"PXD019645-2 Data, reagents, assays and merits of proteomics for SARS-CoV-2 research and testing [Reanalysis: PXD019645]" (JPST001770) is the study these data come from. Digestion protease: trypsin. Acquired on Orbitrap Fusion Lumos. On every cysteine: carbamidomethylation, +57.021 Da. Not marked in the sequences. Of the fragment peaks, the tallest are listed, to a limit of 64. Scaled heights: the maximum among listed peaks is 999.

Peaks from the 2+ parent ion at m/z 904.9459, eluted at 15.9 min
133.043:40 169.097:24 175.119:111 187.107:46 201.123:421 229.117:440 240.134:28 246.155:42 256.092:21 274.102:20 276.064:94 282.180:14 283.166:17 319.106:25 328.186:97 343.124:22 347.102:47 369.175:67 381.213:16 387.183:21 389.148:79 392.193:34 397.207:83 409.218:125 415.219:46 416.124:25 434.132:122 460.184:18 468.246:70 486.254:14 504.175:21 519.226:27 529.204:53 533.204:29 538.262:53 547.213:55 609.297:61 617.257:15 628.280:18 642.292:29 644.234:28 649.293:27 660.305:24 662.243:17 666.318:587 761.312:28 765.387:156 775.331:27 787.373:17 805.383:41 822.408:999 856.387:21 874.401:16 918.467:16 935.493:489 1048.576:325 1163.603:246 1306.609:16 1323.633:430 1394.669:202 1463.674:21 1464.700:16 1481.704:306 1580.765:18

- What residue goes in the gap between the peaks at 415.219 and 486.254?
  The distance between the peaks is 71.035, which fits the residue mass of alanine (A), 71.037.

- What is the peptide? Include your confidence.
  DLVSACDLLGVGAEYAR
Assignment confidence: 99%

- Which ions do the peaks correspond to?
  y8: 822.408
y6: 666.318
y9: 935.493
b2: 229.117
y12: 1323.633
a2: 201.123
y10: 1048.576
y14: 1481.704
y11: 1163.603
y13: 1394.669
y7: 765.387
y3: 409.218
internal-SACD: 434.132
y1: 175.119
b3: 328.186
internal-CD: 276.064
b4-H2O: 397.207
internal-CDL: 389.148
y9^2: 468.246
y5: 609.297
y4: 538.262
internal-ACD: 347.102
internal-VS: 187.107
b4: 415.219
y2: 246.155
y8-NH3: 805.383
immonium C(cam): 133.043
y3-NH3: 392.193
b7: 761.312
y6-NH3: 649.293
internal-SAC: 319.106
internal-VS-H2O: 169.097
b8-H2O: 856.387
internal-ACDL: 460.184
b6-H2O: 628.280
y15: 1580.765
b8: 874.401
y9-NH3: 918.467
y12-NH3: 1306.609
b5: 486.254